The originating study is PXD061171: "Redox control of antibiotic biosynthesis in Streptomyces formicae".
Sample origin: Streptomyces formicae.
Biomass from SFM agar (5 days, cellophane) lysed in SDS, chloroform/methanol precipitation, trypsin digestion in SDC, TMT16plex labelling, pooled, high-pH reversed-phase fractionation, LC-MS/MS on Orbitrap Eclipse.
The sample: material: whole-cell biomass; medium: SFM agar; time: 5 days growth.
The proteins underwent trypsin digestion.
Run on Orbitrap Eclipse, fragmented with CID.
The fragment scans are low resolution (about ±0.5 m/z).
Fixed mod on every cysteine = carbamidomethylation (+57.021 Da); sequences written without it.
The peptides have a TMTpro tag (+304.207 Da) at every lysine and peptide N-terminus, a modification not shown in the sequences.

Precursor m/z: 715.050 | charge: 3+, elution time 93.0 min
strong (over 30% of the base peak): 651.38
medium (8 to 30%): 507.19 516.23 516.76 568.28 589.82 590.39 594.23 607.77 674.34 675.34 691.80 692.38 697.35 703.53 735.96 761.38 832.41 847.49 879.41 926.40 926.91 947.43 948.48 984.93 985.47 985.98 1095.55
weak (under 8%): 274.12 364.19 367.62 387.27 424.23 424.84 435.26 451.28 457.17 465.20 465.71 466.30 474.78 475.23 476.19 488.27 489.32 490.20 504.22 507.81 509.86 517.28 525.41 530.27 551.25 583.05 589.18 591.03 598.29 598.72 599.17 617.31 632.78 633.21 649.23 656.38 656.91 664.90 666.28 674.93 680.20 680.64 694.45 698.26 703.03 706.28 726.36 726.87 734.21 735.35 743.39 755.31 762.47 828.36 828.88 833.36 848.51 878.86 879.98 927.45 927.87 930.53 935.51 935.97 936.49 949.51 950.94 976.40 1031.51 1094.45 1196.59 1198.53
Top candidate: ANPFLTTFDASGETLVR
Certainty: firm
Could also be: none in contention
Modifications: only the fixed ones
Formula: C90[13C]7H152N22[15N]2O30
Intensity explained: 27%
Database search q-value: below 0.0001
From protein: Ig-like domain repeat protein (KY5_5117, A0A291QFC0)
Observed mass: 2142.128 Da
Residues whose order the peaks leave open: A1-N2, P3-L5
Assigned peaks: y2 = 274.12 | y3 = 387.27 | y4 = 488.27 | y4 13C = 489.32 | b2 = 490.20 | y11 2+ = 598.29 | y5 = 617.31 | y6 = 674.34 | b10 2+ = 691.80 | b11 2+ = 735.35 | y7-H2O = 743.39 | y7 = 761.38 | y7 13C = 762.47 | b13 2+ = 828.36 | y8 = 832.41 | y8 13C = 833.36 | b5 = 847.49 | b5 13C = 848.51 | b14 2+ = 879.41 | b15-H2O 2+ = 926.40 | y9 = 947.43 | b6 = 948.48 | b6 13C = 949.51 | b16 2+ = 985.47 | b7-H2O = 1031.51 | y10 = 1094.45 | b8 = 1196.59